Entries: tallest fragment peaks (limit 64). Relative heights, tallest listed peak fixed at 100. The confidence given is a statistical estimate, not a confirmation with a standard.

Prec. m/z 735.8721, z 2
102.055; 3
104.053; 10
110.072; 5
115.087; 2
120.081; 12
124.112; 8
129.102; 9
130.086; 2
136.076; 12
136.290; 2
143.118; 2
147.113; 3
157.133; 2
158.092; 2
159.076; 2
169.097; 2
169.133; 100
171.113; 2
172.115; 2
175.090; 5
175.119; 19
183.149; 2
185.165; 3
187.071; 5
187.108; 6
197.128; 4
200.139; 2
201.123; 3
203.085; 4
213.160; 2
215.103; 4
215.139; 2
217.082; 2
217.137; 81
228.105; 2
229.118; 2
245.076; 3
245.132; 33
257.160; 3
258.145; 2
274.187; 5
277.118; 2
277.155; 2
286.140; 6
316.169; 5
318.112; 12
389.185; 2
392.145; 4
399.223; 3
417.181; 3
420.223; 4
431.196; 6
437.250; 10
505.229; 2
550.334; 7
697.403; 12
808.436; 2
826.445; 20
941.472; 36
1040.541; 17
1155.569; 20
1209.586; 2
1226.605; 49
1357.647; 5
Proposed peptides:
1. LMADVDEFLYVR, almost certain
Modifications: none; Theoretical neutral mass: 1469.7225 Da; Intensity explained: 72%; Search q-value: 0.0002; Species: Roseburia intestinalis; Precursor neutral mass: 1469.730 Da
Interpreted peaks: 175.119 (y1); 274.187 (y2); 437.250 (y3); 550.334 (y4); 697.403 (y5); 826.445 (y6); 941.472 (y7); 1040.541 (y8); 1155.569 (y9); 1226.605 (y10); 1357.647 (y11); 245.132 (b2); 316.169 (b3); 431.196 (b4); 158.092 (y1-NH3); 257.160 (y2-NH3); 420.223 (y3-NH3); 808.436 (y6-H2O); 1209.586 (y10-NH3); 217.137 (a2); 159.076 (int(AD-CO)); 175.090 (int(MA-CO)); 187.071 (int(AD)); 187.108 (int(DV-CO)); 203.085 (int(MA)); 215.103 (int(DV)); 217.082 (int(DE-CO)); 245.076 (int(DE)); 277.118 (int(EF)); 277.155 (int(LY)); 286.140 (int(ADV)); 318.112 (int(MAD)); 392.145 (int(DEF)); 417.181 (int(MADV)); 505.229 (int(DEFL)); 102.055 (immonium E); 104.053 (immonium M); 120.081 (immonium F); 136.076 (immonium Y)

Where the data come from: Organism: Roseburia intestinalis L1-82. Recorded for this sample: strain: L1-82; genome: PRJNA30005; medium: YCFA with 0.5% acetylated galactoglucomannan; time: mid-exponential phase. Protease used: trypsin. MS/MS on Q Exactive, fragmentation by HCD.